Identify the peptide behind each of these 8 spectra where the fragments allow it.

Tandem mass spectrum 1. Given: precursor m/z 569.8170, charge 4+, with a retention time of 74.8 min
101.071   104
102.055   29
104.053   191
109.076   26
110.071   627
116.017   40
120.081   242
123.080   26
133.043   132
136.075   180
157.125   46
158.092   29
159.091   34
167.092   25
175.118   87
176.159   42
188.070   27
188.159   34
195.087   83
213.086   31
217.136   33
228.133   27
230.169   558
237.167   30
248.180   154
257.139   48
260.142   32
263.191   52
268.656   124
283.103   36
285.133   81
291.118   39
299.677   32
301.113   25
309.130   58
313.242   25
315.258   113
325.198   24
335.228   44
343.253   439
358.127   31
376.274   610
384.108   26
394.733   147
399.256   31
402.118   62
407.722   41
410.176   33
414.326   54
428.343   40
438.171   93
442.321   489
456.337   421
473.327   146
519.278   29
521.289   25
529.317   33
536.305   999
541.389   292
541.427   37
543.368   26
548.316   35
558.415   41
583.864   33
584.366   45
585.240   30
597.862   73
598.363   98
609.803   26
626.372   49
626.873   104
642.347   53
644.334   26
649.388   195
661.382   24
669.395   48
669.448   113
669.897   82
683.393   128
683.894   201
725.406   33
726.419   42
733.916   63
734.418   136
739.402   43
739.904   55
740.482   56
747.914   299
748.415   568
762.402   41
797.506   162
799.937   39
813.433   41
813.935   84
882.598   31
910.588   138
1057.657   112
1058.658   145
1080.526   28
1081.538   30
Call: (tmt)-LVVQAGLFHGNEMLC(cam)K(tmt) picked at isotope +2 (prob. 99%)
Monoisotopic mass: 2273.2430 Da
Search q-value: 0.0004
Order not fixed by the main ion series: none
Explained peaks: 536.305: y2, 110.071: imm(H), 376.274: y1, 748.415: b12²⁺ 13C, 230.169: whole tag, 442.321: b2, 343.253: b1, 747.914: b12²⁺, 541.389: b3, 120.081: imm(F), 683.894: b11²⁺ 13C, 649.388: y3, 104.053: imm(M), 797.506: b6, 1058.658: b8 13C, 910.588: b7, 133.043: imm(C(cam)), 683.393: b11²⁺, 268.656: y2²⁺, 669.448: b4, 315.258: a1, 1057.657: b8, 101.071: imm(Q), 626.873: b10²⁺ 13C, 598.363: b9²⁺ 13C, 438.171: internal HGNE, 813.935: b13²⁺ 13C, 195.087: internal HG, 285.133: internal FH, 597.862: b9²⁺, 309.130: internal HGN, 740.482: b5, 739.904: b12-NH3²⁺ 13C, 414.326: a2, 626.372: b10²⁺, 257.139: internal FH-CO, 739.402: b12-NH3²⁺, 813.433: b13²⁺, 283.103: internal GNE-H2O, 260.142: y2-NH3²⁺, 882.598: a7, 1081.538: y7 13C, 102.055: imm(E), 519.278: y2-NH3, 1080.526: y7, 228.133: internal VQ, 301.113: internal GNE, 167.092: internal HG-CO, 325.198: y3²⁺

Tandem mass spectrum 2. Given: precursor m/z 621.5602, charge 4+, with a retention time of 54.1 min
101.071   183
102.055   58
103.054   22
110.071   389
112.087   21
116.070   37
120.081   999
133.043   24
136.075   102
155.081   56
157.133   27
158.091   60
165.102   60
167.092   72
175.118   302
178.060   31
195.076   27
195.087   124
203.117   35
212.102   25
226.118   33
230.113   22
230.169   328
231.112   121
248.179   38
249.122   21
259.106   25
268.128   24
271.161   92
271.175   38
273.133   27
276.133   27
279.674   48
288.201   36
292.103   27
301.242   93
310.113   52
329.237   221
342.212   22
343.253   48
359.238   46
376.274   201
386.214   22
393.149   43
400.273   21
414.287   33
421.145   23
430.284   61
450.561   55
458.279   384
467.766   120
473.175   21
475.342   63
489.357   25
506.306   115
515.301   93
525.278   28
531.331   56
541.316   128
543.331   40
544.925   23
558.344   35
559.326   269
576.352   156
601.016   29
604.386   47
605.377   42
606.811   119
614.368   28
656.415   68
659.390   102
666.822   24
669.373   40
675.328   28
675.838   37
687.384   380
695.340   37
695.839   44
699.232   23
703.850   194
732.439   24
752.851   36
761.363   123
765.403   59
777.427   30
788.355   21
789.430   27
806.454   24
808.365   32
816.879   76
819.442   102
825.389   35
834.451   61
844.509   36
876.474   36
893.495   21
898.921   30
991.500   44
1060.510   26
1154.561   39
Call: no confident match

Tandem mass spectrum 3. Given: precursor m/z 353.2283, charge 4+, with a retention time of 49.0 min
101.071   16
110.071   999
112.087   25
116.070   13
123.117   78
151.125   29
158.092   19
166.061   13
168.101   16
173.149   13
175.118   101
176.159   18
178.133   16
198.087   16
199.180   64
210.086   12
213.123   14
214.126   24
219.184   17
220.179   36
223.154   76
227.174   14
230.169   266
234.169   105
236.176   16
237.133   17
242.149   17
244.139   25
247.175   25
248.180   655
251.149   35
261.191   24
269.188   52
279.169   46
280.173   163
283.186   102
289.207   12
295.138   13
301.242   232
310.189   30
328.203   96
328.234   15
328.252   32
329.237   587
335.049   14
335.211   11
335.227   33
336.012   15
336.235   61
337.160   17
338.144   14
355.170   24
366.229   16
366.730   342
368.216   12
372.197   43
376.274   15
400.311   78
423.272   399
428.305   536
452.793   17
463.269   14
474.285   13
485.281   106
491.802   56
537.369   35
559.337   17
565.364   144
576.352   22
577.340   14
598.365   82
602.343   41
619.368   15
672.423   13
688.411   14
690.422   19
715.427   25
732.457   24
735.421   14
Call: (tmt)-VVHLE(me)GK(tmt)R (prob. 85%)
Monoisotopic mass: 1408.8920 Da
Mass error: -5.6 ppm
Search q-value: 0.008
Protein match: Envoplakin (Evpl, Q9D952)
Order not fixed by the main ion series: E5-K7
Explained peaks: 110.071: imm(H), 329.237: b1, 428.305: b2, 423.272: y5²⁺, 366.730: y4²⁺, 230.169: whole tag, 301.242: a1, 565.364: b3, 283.186: b3²⁺, 175.118: y1, 328.203: y6³⁺, 400.311: a2, 223.154: internal HL-CO, 491.802: y6²⁺, 537.369: a3, 251.149: internal HL, 715.427: y4-NH3, 112.087: imm(R-NH3), 732.457: y4, 158.092: y1-NH3, 237.133: internal VH

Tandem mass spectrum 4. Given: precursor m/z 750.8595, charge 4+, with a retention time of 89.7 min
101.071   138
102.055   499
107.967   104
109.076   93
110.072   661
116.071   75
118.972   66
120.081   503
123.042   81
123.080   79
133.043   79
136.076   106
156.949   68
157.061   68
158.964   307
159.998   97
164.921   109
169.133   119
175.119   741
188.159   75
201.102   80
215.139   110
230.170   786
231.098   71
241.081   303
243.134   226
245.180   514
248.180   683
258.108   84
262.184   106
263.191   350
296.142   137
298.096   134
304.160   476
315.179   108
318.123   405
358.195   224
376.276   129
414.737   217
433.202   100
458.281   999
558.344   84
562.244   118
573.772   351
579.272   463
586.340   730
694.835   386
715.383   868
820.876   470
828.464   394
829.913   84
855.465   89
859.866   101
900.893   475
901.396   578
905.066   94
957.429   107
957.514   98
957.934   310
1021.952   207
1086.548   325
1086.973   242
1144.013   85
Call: (tmt)-K(succ)QELEEILHEM(ox)EARLEEEEDR (prob. 35%)
Explained peaks: 458.281: b1, 715.383: b3, 230.170: whole tag, 175.119: y1, 586.340: b2, 110.072: imm(H), 901.396: y14²⁺, 102.055: imm(E), 828.464: b4, 573.772: y9²⁺, 1086.548: b6, 957.934: y15²⁺, 243.134: internal EL, 358.195: b3²⁺, 414.737: b4²⁺, 101.071: imm(Q), 215.139: internal EL-CO, 957.514: b5, 558.344: a2, 258.108: internal QE

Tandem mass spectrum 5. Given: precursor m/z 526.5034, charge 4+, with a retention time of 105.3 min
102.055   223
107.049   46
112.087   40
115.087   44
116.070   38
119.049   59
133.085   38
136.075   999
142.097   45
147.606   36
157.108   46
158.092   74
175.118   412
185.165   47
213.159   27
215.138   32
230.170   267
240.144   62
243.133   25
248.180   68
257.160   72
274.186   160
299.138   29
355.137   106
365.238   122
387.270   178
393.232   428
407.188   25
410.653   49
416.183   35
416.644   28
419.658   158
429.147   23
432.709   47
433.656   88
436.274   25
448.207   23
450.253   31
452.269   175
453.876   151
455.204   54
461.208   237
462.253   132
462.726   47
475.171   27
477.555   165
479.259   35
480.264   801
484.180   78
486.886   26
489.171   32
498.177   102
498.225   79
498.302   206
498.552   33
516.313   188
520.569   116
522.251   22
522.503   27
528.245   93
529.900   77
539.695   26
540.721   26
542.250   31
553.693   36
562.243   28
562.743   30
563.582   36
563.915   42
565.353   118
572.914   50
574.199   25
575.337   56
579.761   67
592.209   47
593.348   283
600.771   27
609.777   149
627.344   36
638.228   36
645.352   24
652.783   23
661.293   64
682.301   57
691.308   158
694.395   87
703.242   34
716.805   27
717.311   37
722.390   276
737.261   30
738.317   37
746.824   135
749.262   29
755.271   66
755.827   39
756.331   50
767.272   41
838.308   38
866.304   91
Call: (tmt)-YSLEYYMGLAEELVR, carrying a calcium ion in place of two protons (+37.947 Da) at an undetermined site (prob. 90%)
Explained peaks: 136.075: imm(Y), 480.264: b2, 393.232: b1, 175.118: y1, 593.348: b3, 722.390: b4, 230.170: whole tag, 102.055: imm(E), 498.302: y4-H2O, 516.313: y4, 387.270: y3, 452.269: a2, 274.186: y2, 691.308: y11²⁺, 609.777: y10²⁺, 746.824: y12-H2O²⁺, 462.253: b2-H2O, 365.238: a1, 565.353: a3, 528.245: y9²⁺, 694.395: a4, 158.092: y1-NH3, 257.160: y2-NH3, 682.301: y11-H2O²⁺, 575.337: b3-H2O, 756.331: y12²⁺ 13C, 185.165: internal LV-CO, 462.726: y8²⁺, 157.108: y1-H2O, 112.087: imm(R-NH3), 755.827: y12²⁺, 215.138: internal LE-CO, 600.771: y10-H2O²⁺, 522.503: precursor-NH3⁴⁺ 13C, 213.159: internal LV, 243.133: internal LE, 522.251: precursor-NH3⁴⁺

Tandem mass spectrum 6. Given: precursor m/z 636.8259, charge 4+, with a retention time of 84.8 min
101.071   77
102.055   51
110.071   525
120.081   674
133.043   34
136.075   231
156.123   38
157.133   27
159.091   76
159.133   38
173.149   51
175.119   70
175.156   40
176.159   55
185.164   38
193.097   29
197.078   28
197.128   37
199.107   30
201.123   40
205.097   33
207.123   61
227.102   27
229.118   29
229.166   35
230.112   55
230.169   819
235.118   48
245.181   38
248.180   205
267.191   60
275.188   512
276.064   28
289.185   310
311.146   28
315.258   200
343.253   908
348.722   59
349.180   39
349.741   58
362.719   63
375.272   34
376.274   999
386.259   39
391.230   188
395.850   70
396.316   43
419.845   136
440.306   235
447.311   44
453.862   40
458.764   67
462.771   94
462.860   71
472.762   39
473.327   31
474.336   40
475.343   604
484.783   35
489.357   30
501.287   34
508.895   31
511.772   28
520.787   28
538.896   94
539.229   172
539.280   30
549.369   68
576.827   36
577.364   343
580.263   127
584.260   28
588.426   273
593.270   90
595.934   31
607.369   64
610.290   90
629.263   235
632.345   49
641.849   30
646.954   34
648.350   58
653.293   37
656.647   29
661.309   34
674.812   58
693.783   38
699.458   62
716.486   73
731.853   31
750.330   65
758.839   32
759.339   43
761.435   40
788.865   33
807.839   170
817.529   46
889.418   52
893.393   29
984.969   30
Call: (tmt)-IPHFGYC(cam)DEIDLTQLVK(tmt), carrying a calcium ion in place of two protons (+37.947 Da) at an undetermined site (prob. 90%)
Protein match: Lipoamide acyltransferase component of branched-chain alpha-keto acid dehydrogenase complex, mitochondrial (Dbt, P53395)
Explained peaks: 376.274: y1, 343.253: b1, 230.169: whole tag, 120.081: imm(F), 475.343: y2, 110.071: imm(H), 577.364: b3, 289.185: b3²⁺, 588.426: y3, 440.306: b2, 136.075: imm(Y), 315.258: a1, 391.230: b5²⁺, 807.839: b11²⁺, 610.290: b8²⁺, 101.071: imm(Q), 716.486: y4, 549.369: a3, 750.330: b10²⁺, 362.719: b4²⁺, 699.458: y4-NH3, 207.123: internal PH-CO, 230.112: internal TQ, 235.118: internal PH, 817.529: y5, 201.123: internal ID-CO, 472.762: b6²⁺, 693.783: b9²⁺, 133.043: imm(C(cam)), 205.097: internal FG, 229.118: internal ID, 276.064: internal C(cam)D

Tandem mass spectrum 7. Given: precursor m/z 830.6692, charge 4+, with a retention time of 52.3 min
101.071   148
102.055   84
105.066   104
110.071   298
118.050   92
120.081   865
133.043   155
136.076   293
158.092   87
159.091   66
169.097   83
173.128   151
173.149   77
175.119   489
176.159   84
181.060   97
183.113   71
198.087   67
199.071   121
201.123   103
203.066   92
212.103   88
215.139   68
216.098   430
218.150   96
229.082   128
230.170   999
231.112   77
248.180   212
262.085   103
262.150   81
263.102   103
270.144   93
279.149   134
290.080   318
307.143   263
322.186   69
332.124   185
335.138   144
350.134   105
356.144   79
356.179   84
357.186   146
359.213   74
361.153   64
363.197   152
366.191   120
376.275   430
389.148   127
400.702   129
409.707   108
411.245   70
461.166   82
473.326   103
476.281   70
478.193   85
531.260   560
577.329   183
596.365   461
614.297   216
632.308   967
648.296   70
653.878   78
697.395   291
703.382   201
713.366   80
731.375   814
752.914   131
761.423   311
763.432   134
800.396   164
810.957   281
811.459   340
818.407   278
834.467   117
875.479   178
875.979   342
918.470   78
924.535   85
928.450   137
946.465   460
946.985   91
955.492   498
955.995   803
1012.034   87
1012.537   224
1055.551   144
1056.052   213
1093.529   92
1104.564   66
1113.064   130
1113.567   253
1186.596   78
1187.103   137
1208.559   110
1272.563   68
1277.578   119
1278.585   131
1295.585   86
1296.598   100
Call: (tmt)-EGDTVSQFDSIC(cam)EVQSDK(tmt)ASVTITSR picked at isotope +2 (prob. 99%)
Monoisotopic mass: 3316.6499 Da
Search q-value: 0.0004
Protein match: Lipoamide acyltransferase component of branched-chain alpha-keto acid dehydrogenase complex, mitochondrial (Dbt, P53395)
Order not fixed by the main ion series: G2-D3, S20-V21
Explained peaks: 230.170: whole tag, 632.308: b4, 120.081: imm(F), 731.375: b5, 955.995: y15²⁺ 13C, 531.260: b3, 955.492: y15²⁺, 175.119: y1, 596.365: y9²⁺, 946.465: b7, 216.098: internal SQ, 875.979: y14²⁺ 13C, 811.459: y13²⁺ 13C, 290.080: internal C(cam)E, 761.423: y12²⁺, 697.395: y11²⁺, 810.957: y13²⁺, 818.407: b6, 1113.567: y18²⁺ 13C, 1012.537: y16²⁺ 13C, 614.297: b4-H2O, 1056.052: y17²⁺ 13C, 703.382: a5, 332.124: internal FDS-H2O, 577.329: y5, 875.479: y14²⁺, 800.396: b6-H2O, 133.043: imm(C(cam)), 363.197: y3, 173.128: internal TV-CO, 101.071: imm(Q), 1055.551: y17²⁺, 928.450: b7-H2O, 1187.103: y19²⁺ 13C, 763.432: y7, 1278.585: b10-H2O 13C, 752.914: y12-NH3²⁺, 1113.064: y18²⁺, 389.148: internal C(cam)EV, 1277.578: b10-H2O, 834.467: y8, 1208.559: b9, 350.134: internal FDS, 262.085: internal C(cam)E-CO, 263.102: internal FD, 201.123: internal TV, 1296.598: b10 13C, 1093.529: b8, 203.066: internal DS, 946.985: y15-NH3²⁺, 1012.034: y16²⁺, 158.092: y1-NH3, 1295.585: b10, 478.193: internal SQFD, 102.055: imm(E), 262.150: y2, 713.366: b5-H2O, 918.470: a7, 653.878: y10²⁺, 1186.596: y19²⁺, 359.213: b1, 183.113: internal TV-H2O, 476.281: y4, 215.139: internal TI, 198.087: internal SQ-H2O, 361.153: internal SIC(cam)

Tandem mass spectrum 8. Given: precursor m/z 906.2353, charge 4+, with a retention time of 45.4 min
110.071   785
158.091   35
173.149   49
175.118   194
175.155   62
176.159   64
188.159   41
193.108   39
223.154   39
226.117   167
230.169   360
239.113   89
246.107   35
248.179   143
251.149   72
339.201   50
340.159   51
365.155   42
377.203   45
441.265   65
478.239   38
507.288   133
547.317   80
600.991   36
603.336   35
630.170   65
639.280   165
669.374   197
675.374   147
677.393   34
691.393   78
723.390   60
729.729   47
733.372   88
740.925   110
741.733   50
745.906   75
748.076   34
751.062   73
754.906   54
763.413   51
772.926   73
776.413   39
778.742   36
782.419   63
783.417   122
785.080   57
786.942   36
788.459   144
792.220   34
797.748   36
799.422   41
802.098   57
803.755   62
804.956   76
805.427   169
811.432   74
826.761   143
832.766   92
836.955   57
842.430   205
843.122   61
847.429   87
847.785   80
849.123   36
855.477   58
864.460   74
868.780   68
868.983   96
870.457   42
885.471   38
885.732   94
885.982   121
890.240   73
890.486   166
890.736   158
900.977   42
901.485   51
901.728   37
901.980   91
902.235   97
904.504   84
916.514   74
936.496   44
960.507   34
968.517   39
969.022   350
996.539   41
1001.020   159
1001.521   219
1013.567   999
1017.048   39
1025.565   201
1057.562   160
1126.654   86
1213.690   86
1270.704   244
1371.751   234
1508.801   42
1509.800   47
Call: unassigned

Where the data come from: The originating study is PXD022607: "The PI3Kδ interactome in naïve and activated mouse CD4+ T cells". The biological material was derived from Mus musculus. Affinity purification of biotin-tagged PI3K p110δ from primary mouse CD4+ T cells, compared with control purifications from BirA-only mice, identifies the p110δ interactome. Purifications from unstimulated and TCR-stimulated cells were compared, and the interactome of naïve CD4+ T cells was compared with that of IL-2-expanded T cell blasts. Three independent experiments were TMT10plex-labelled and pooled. Recorded for this sample: material: CD4+ T cell blasts; extract: streptavidin affinity purification; mixed: p110δ-AviTag vs control pull-down, unstimulated vs TCR-stimulated. The enzyme used for digestion was trypsin. These are HCD spectra acquired on Q Exactive Plus.